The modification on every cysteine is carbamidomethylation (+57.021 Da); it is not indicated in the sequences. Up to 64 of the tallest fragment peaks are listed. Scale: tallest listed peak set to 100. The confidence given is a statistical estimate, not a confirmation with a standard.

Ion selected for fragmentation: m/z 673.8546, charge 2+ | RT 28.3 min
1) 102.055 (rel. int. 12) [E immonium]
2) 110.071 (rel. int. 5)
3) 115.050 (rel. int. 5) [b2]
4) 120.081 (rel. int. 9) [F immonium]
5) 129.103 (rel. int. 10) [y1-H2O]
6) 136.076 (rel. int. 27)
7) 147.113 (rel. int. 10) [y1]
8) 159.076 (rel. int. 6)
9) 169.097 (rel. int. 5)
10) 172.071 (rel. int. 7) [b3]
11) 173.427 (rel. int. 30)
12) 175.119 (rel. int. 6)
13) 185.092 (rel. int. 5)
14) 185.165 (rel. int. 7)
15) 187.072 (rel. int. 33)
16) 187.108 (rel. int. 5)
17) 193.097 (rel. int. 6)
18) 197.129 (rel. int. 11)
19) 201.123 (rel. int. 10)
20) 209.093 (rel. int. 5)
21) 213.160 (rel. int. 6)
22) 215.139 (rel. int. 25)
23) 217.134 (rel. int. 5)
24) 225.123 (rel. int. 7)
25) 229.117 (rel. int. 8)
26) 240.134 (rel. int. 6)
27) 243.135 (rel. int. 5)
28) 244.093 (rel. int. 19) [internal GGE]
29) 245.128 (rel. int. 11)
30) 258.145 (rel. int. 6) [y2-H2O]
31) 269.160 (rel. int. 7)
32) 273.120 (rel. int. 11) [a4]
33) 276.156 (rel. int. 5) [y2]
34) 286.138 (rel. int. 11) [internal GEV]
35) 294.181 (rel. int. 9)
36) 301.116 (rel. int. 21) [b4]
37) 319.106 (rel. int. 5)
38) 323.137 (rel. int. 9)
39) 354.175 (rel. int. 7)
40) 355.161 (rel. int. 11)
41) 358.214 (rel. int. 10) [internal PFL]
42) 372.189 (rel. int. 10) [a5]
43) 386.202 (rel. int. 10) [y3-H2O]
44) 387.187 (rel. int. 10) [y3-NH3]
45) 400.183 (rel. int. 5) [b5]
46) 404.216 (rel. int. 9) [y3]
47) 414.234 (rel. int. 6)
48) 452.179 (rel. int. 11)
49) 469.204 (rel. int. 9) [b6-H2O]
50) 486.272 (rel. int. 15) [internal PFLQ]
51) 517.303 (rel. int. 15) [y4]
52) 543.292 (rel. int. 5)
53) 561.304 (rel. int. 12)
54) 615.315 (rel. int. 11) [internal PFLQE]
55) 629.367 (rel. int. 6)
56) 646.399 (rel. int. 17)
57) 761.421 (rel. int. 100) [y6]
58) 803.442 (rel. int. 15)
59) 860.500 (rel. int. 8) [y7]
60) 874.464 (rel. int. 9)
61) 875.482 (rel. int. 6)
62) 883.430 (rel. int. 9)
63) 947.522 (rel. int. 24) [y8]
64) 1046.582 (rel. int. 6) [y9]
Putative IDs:
* GGGEVSVPFLQEK (confident, 99%)
Formula: C60H95N15O20
Monoisotopic mass: 1345.6878 Da
Precursor mass error: +5.1 ppm
Matched intensity: 49%
Precursor neutral mass: 1345.695 Da
Residues whose order the peaks leave open: P8-F9

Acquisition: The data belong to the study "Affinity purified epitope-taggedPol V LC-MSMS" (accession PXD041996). Origin (species): Arabidopsis thaliana. Experimental condition: strain: T87 cell line; material: cultured cells; genotype: stably expressing 3xFLAG-10xHis-NRPE1 and GFP; extract: anti-FLAG affinity purified Pol V complex; medium: JPL3 medium. Protease for the digest: trypsin. Setup: Q Exactive, HCD.